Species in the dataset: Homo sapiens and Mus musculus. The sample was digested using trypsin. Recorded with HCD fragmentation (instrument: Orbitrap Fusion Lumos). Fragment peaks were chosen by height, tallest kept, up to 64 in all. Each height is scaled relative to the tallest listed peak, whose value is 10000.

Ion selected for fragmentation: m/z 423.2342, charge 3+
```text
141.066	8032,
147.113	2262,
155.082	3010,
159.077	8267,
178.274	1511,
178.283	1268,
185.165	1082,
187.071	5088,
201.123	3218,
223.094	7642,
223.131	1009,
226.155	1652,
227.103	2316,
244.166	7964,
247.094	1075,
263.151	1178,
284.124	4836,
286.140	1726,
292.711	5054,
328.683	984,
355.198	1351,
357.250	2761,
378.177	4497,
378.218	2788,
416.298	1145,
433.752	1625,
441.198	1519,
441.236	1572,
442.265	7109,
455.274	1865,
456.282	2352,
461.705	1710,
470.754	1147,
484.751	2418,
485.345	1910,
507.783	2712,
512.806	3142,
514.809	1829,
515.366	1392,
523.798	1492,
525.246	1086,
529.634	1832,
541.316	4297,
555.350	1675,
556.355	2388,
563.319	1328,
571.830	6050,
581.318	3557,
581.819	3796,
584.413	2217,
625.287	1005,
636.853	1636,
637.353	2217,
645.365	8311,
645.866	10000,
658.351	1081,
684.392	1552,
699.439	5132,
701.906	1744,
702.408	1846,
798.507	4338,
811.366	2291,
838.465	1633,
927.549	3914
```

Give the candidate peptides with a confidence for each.
GEGPEVDVKLPK
ID confidence: almost certain, 99%

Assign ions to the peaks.
| m/z | ion |
|---|---|
| 147.113 | y1 |
| 159.077 | a2 |
| 187.071 | b2 |
| 226.155 | y2-H2O |
| 244.166 | y2 |
| 284.124 | internal-EGP |
| 292.711 | y5^2 |
| 357.250 | y3 |
| 441.198 | internal-PEVD |
| 442.265 | internal-VDVK |
| 455.274 | y8-H2O^2 |
| 456.282 | internal-DVKL |
| 485.345 | y4 |
| 512.806 | y9^2 |
| 541.316 | y10^2 |
| 584.413 | y5 |
| 699.439 | y6 |
| 798.507 | y7 |
| 927.549 | y8 |

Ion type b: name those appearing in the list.
b2.

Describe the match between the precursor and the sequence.
Since the calculated m/z is 423.2346, the error works out to -0.9 ppm.

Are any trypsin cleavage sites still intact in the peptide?
n = 1; after K9.